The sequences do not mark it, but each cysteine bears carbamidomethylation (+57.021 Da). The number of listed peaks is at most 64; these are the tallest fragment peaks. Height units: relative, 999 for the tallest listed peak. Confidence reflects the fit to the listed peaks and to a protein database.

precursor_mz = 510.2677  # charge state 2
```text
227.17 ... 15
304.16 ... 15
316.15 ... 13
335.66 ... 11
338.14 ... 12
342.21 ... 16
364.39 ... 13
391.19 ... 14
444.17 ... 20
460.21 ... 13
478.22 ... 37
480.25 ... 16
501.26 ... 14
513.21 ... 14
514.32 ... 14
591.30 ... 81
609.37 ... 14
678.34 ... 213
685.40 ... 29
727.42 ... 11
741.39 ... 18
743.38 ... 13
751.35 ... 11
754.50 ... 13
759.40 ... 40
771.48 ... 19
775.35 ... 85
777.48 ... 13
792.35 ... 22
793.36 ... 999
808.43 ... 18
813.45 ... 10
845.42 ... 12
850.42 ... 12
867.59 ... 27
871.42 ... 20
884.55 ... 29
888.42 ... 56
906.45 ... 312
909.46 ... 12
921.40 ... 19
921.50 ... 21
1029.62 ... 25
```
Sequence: LLDSLSSER (confidence 0.99)
Backbone bonds with an ion: 8 of 8 | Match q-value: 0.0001 | Species: Periconia digitata | Observed mass: 1018.521 Da | Order not shown by the fragments: none
Fragment assignments: {"b2": 227.17, "y2": 304.16, "y3": 391.19, "y4-H2O": 460.21, "y4": 478.22, "p-H2O²⁺": 501.26, "y5": 591.30, "y6": 678.34, "y7-H2O": 775.35, "y7": 793.36, "b8": 845.42, "y8-H2O": 888.42, "y8": 906.45}

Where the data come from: The sample was sourced from Periconia digitata. Sample conditions: strain: Y3 (CNCM I-4278); material: mycelium. Proteins were subjected to digestion with trypsin. The measurements were made on timsTOF Pro.